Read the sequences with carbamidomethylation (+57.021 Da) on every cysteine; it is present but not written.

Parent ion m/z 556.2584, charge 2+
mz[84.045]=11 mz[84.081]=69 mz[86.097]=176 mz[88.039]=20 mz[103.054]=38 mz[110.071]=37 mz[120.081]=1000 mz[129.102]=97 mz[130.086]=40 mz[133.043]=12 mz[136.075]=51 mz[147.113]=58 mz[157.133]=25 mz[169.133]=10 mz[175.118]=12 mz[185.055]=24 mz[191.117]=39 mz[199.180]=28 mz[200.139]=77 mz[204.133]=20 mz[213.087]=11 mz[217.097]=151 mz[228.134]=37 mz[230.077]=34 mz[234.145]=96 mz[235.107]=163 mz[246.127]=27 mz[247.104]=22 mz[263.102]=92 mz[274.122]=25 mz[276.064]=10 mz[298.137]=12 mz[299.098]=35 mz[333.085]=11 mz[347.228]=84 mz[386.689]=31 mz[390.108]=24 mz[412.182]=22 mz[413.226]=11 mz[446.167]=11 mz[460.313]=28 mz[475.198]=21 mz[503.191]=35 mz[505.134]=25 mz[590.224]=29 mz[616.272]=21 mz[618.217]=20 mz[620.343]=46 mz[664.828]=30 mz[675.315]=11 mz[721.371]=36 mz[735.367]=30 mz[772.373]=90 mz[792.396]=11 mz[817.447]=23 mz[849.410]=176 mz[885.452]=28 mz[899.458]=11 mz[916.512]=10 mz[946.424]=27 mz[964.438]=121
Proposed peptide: FDGGDCILSK [very high, 99%]
PTMs: only the fixed ones
Molecular formula: C47H74N12O17S
Intensity explained: 70%
Bond coverage: 9 of 9
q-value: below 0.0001
Ion assignments: 147.113 y1 | 234.145 y2 | 347.228 y3 | 460.313 y4 | 620.343 y5 | 735.367 y6 | 792.396 y7 | 849.410 y8 | 964.438 y9 | 263.102 b2 | 129.102 y1-H2O | 130.086 y1-NH3 | 946.424 y9-H2O | 235.107 a2 | 230.077 int(DGG) | 246.127 int(CI-CO) | 274.122 int(CI) | 276.064 int(DC) | 333.085 int(GDC) | 390.108 int(GGDC) | 446.167 int(GDCI) | 84.081 immonium K-NH3 | 86.097 immonium L/I | 88.039 immonium D | 120.081 immonium F | 133.043 immonium C(cam)

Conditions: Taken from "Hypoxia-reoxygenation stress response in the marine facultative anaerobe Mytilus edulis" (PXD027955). The sample comes from Mytilus edulis. Experimental condition: material: digestive gland mitochondria; extract: phosphoprotein enrichment; treatment: hypoxia-reoxygenation (10 min anoxia, 15 min reoxygenation). Cleaved with trypsin. Source instrument: Q Exactive.